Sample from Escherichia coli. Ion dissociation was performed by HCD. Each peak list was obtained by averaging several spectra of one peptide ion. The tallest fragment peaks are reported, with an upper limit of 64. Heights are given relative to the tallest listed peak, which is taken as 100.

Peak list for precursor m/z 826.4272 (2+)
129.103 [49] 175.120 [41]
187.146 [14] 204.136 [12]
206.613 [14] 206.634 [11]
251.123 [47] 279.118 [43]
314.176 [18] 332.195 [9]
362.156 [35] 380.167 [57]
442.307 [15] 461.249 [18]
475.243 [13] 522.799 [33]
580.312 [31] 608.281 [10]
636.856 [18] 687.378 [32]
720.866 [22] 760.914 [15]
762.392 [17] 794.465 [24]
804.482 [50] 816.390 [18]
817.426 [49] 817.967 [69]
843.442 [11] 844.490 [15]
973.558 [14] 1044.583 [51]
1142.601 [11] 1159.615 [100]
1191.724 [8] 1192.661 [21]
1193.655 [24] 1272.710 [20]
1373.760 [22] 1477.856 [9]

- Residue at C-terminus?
  Lysine (K).

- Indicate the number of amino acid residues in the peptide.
  14 residues in total.

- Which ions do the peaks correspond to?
  - y1-H2O+, 129.103
- y2+, 204.136
- a2+, 251.123
- b2+, 279.118
- y3+, 332.195
- b3-H2O+, 362.156
- b3+, 380.167
- b4-H2O+, 475.243
- y9++, 522.799
- y10++, 580.312
- b5+, 608.281
- y11++, 636.856
- y12++, 687.378
- y13++, 760.914
- prec-H2O++, 817.426
- y8+, 973.558
- y9+, 1044.583
- y10-NH3+, 1142.601
- y10+, 1159.615
- y11+, 1272.710
- y12+, 1373.760

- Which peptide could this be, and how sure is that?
  MFTIN[Deamidated]AEVRKEQGK
Confidence: near certain, 99%

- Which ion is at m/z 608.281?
  m/z 608.281 is due to b5+, that is, the first 5 residues (MFTIN), charge 1+.

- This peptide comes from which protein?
  Large ribosomal subunit protein bL25 (rplY, P68919), residues 1 to 14.

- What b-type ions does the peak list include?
  b2, b3 and b5.

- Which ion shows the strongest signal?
  The signal at m/z 1159.615 corresponds to y10+, namely the last 10 residues (NAEVRKEQGK), charge 1+.